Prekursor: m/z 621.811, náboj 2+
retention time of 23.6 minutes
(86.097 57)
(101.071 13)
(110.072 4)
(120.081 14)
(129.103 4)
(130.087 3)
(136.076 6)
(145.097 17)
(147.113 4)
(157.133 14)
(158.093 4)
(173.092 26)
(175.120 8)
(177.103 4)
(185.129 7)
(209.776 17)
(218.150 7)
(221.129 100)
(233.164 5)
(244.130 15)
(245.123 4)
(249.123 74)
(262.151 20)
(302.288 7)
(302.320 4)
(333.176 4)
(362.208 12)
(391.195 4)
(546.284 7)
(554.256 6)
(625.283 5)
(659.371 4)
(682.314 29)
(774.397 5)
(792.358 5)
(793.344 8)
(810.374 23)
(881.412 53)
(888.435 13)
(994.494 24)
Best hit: TFIAQGAYESR (almost certain)
Theoretical neutral mass: 1241.6041 Da | Intensity explained: 76% | Protein: Vacuolar proton pump subunit B (G6F51_008970, A0A9P7BSX9) | Residues: 447-457 | Neutral mass: 1241.607 Da | Order not shown by the fragments: T1-F2, G6-A7
Matched peaks:
ion	m/z
a2	221.13
b2	249.12
immonium L/I	86.10
y8	881.41
y6	682.31
y9	994.49
y7	810.37
y2	262.15
internal IA-CO	157.13
immonium F	120.08
immonium Q	101.07
b3	362.21
y7-NH3	793.34
y1	175.12
internal IA	185.13
y4	554.26
immonium Y	136.08
y7-H2O	792.36
y1-NH3	158.09
y2-NH3	245.12
y3	391.20

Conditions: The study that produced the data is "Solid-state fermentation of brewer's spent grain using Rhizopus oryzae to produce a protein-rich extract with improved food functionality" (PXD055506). The study's record names Hordeum vulgare and Rhizopus arrhizus. The sample: treatment: solid-state fermentation with Rhizopus oryzae; material: brewer's spent grain. Enzyme: trypsin. Spectra were acquired by HCD fragmentation; the instrument was Q Exactive HF.